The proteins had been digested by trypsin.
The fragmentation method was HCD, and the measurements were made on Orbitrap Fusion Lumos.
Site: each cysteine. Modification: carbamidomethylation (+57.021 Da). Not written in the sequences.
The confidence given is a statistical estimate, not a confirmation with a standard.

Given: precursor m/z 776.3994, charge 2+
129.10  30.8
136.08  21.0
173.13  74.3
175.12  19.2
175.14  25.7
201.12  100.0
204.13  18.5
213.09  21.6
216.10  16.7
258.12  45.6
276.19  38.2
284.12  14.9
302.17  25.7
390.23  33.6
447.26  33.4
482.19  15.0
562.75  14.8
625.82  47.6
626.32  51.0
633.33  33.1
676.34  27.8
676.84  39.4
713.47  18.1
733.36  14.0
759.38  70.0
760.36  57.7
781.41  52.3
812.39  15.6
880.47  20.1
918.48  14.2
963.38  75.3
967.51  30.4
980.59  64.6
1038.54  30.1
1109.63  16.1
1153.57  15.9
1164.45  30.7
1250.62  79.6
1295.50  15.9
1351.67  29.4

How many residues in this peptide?
It has 15 residues.

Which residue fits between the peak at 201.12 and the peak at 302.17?
A gap of 101.05 fits threonine (T), residue mass 101.05.

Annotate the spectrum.
204.13 (y2); 781.41 (y7); 880.47 (y8); 967.51 (y9); 1038.54 (y10); 1153.57 (y11); 1250.62 (y12); 625.82 (y12 2+); 1351.67 (y13); 676.34 (y13 2+); 201.12 (b2); 302.17 (b3); 129.10 (y1-H2O); 173.13 (a2); 213.09 (int PD); 284.12 (int PDA); 136.08 (immonium Y); 626.32 (y12 2+ M+1); 676.84 (y13 2+ M+1)

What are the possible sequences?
{"TVTPDASVYSDIVGK": 0.99}

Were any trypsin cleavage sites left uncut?
There are none.